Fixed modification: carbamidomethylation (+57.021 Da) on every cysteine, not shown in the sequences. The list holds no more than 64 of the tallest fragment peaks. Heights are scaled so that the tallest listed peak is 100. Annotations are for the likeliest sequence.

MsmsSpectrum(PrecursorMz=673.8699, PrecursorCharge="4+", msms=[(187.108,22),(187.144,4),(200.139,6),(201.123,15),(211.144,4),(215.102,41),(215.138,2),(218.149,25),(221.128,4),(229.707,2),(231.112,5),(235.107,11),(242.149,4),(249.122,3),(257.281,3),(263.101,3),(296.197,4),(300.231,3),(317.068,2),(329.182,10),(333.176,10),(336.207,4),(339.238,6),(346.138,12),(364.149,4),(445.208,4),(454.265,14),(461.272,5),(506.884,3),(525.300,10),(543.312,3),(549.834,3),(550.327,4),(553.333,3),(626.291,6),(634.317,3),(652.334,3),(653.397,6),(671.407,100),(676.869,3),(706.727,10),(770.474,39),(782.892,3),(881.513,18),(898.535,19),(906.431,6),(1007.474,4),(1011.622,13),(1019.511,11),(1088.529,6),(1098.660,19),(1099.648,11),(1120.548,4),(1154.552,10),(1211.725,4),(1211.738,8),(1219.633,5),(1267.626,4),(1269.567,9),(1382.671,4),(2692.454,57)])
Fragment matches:
ion	m/z
y2 +AK	218.149
y3 +D	333.176
y4 +K	461.272
y6 +PL	671.407
y6(2+)	336.207
y7 +V	770.474
y8 +Q	898.535
y9 +L	1011.622
y10 +S	1098.660
y10(2+)	549.834
y11 +L	1211.738
b2 +VD	215.102
y2-H2O	200.139
y2-NH3	201.123
y6-H2O	653.397
y8-NH3	881.513
b4-H2O	445.208
a2	187.108
prec	2692.454
int TL-CO	187.144
int PL	211.144
int TL	215.138
int FT-CO	221.128
int FT-H2O	231.112
int DF-CO	235.107
int LQ	242.149
int FT	249.122
int DF	263.101
int SLQ	329.182
int PLK	339.238
int DFT-H2O	346.138
int DFT	364.149
int PLKD	454.265
int PLKDA	525.300
First choice: VDFTLSSERDFALLSLQVPLKDAK [0.90]
Mass error: +0.8 ppm | Matched intensity: 80% | Backbone bonds with an ion: 10 of 23 | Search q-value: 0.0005 | Residues whose order the peaks leave open: V1-D2, F3-L13, P19-L20, A23-K24

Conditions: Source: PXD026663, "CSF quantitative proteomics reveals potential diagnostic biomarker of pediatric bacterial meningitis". Derived from Homo sapiens. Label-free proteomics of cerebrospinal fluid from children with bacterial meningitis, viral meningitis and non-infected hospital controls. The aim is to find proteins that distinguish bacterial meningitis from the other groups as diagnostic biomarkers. Experimental condition: material: cerebrospinal fluid. Proteins were cut into peptides with trypsin. Data acquired on Q Exactive. The software merged each recognised isotope cluster into one peak at charge 1.